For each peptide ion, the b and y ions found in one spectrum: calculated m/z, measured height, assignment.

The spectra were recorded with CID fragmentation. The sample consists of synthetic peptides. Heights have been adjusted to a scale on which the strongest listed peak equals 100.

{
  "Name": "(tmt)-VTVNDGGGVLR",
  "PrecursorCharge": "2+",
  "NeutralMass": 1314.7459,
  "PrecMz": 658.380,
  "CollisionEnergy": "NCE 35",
  "mzs": [329.239, 430.286, 501.314, 529.355, 558.336, 643.398, 673.363, 758.425, 787.406, 815.446, 872.468, 886.474, 929.489, 987.522, 1028.557, 1141.641],
  "intensities": [13, 6, 2, 6, 100, 4, 2, 78, 7, 1, 1, 5, 9, 26, 11, 10],
  "assignment": ["b1", "b2", "y5", "b3", "y6", "b4", "y7", "b5", "y8", "b6", "b7", "y9", "b8", "y10", "b9", "b10"]
}

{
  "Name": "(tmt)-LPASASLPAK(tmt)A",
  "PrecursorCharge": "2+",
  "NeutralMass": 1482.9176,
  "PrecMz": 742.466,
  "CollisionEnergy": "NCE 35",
  "mzs": [343.254, 440.307, 447.313, 511.344, 518.350, 571.343, 598.376, 615.403, 669.413, 697.942, 756.445, 815.519, 869.529, 886.556, 973.588, 1037.619, 1044.625, 1141.678],
  "intensities": [40, 1, 5, 5, 2, 6, 8, 56, 17, 40, 9, 11, 15, 8, 7, 2, 4, 100],
  "assignment": ["b1", "b2", "y2", "b3", "y3", "y10^2+", "b4", "y4", "b5", "b10^2+", "b6", "y6", "b7", "y7", "y8", "b9", "y9", "y10"]
}

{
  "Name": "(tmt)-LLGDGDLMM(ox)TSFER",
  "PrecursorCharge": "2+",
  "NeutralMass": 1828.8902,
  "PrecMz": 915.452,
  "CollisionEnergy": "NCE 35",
  "mzs": [343.254, 456.338, 628.387, 800.435, 1030.470, 1044.560, 1202.518],
  "intensities": [10, 10, 100, 70, 30, 10, 40],
  "assignment": ["b1", "b2", "b4", "b6", "y8", "b8", "y10"]
}

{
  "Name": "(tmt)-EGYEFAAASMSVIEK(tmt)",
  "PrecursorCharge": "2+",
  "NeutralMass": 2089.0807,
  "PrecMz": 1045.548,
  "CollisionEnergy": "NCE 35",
  "mzs": [359.213, 376.276, 416.234, 505.318, 579.298, 582.828, 618.402, 691.881, 708.340, 717.471, 756.402, 804.503, 855.409, 866.445, 926.446, 935.543, 997.483, 1022.575, 1068.520, 1093.612, 1155.552, 1164.650, 1235.687, 1286.592, 1373.625, 1382.755, 1472.693, 1511.798, 1585.777, 1674.861, 1714.820, 1731.882],
  "intensities": [15, 53, 12, 38, 28, 2, 51, 2, 81, 25, 1, 46, 74, 3, 100, 37, 95, 88, 59, 71, 30, 71, 60, 15, 21, 53, 11, 19, 20, 5, 25, 20],
  "assignment": ["b1", "y1", "b2", "y2", "b3", "y9^2+", "y3", "y11^2+", "b4", "y4", "y12^2+", "y5", "b5", "y14^2+", "b6", "y6", "b7", "y7", "b8", "y8", "b9", "y9", "y10", "b10", "b11", "y11", "b12", "y12", "b13", "y13", "b14", "y14"]
}

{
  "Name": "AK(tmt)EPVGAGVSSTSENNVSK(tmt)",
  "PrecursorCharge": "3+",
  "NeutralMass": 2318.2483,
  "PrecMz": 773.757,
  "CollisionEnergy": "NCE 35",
  "mzs": [281.692, 338.713, 376.276, 377.737, 395.735, 429.302, 441.766, 460.256, 463.308, 470.277, 503.772, 519.811, 554.296, 558.345, 562.376, 563.327, 597.812, 606.843, 641.328, 655.398, 657.367, 676.419, 690.862, 700.883, 719.373, 754.466, 754.891, 765.404, 783.402, 790.462, 811.488, 822.426, 832.936, 879.447, 881.463, 882.525, 919.505, 928.981, 939.546, 945.984, 972.497, 1006.537, 1038.615, 1107.584, 1125.646, 1194.616, 1212.679, 1281.648],
  "intensities": [1, 2, 18, 1, 1, 7, 6, 7, 96, 5, 10, 26, 9, 11, 26, 19, 9, 15, 13, 2, 23, 23, 14, 26, 12, 15, 19, 15, 6, 19, 3, 21, 4, 30, 6, 15, 22, 100, 4, 6, 34, 24, 16, 5, 4, 10, 3, 7],
  "assignment": ["y3^2+", "y4^2+", "y1", "b5^2+", "y5^2+", "b2", "b7^2+", "y6^2+", "y2", "b8^2+", "y7^2+", "b9^2+", "y8^2+", "b3", "y3", "b10^2+", "y9^2+", "b11^2+", "y10^2+", "b4", "b12^2+", "y4", "y11^2+", "b13^2+", "y12^2+", "b5", "y13^2+", "b14^2+", "y14^2+", "y5", "b6", "b15^2+", "y15^2+", "b16^2+", "y16^2+", "b7", "y6", "b17^2+", "b8", "y17^2+", "b18^2+", "y7", "b9", "y8", "b10", "y9", "b11", "y10"]
}

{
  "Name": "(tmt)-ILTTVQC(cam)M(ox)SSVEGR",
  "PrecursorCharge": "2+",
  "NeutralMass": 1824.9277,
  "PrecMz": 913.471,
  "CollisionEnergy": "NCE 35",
  "mzs": [343.254, 456.338, 658.434, 757.502, 885.561, 1069.440, 1269.556, 1370.604, 1483.688],
  "intensities": [100, 100, 50, 100, 100, 100, 50, 50, 100],
  "assignment": ["b1", "b2", "b4", "b5", "b6", "y9", "y11", "y12", "y13"]
}

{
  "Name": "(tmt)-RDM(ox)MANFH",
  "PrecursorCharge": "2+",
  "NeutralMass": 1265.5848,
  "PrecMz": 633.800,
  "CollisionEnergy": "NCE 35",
  "mzs": [482.731, 501.298, 556.265, 766.301, 1111.523],
  "intensities": [33, 50, 100, 33, 50],
  "assignment": ["b6^2+", "b2", "b7^2+", "y6", "b7"]
}

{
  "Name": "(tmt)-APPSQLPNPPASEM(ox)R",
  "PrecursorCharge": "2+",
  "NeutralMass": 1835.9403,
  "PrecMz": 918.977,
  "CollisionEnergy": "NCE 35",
  "mzs": [301.207, 322.154, 398.260, 495.313, 538.229, 582.345, 706.319, 710.403, 768.877, 803.372, 823.488, 1014.467, 1034.583, 1127.551, 1131.636, 1255.610, 1299.726, 1342.642, 1439.695, 1515.800, 1536.748, 1662.836],
  "intensities": [12, 1, 1, 2, 1, 2, 2, 8, 100, 15, 16, 16, 17, 4, 1, 1, 2, 1, 2, 4, 24, 2],
  "assignment": ["b1", "y2", "b2", "b3", "y4", "b4", "y6", "b5", "y14^2+", "y7", "b6", "y9", "b8", "y10", "b9", "y11", "b11", "y12", "y13", "b13", "y14", "b14"]
}